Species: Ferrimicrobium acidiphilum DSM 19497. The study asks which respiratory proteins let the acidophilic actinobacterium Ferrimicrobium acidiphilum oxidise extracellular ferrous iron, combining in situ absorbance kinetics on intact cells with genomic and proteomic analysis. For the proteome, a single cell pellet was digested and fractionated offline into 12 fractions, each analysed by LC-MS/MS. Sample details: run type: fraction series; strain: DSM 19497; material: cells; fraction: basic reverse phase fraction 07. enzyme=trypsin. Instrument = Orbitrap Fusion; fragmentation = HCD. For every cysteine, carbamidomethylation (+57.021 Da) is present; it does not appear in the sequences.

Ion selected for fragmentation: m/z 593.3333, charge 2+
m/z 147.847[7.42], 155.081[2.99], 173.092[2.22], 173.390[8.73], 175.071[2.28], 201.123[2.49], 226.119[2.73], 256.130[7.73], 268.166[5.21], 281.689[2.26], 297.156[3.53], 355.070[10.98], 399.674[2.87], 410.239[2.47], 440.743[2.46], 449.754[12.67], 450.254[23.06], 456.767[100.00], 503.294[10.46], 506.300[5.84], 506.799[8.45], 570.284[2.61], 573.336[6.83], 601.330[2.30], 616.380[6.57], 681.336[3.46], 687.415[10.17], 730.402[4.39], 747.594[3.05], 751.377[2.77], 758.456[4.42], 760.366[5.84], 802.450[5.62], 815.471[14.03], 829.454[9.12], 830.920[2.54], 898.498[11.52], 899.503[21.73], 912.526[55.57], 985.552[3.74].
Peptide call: SLGVQQPTLSR
Match confidence: 30%
Observed mass: 1184.652 Da
Fragment assignments: 201.123 -> b2+, 573.336 -> y5+, 829.454 -> y7+, 985.552 -> y9+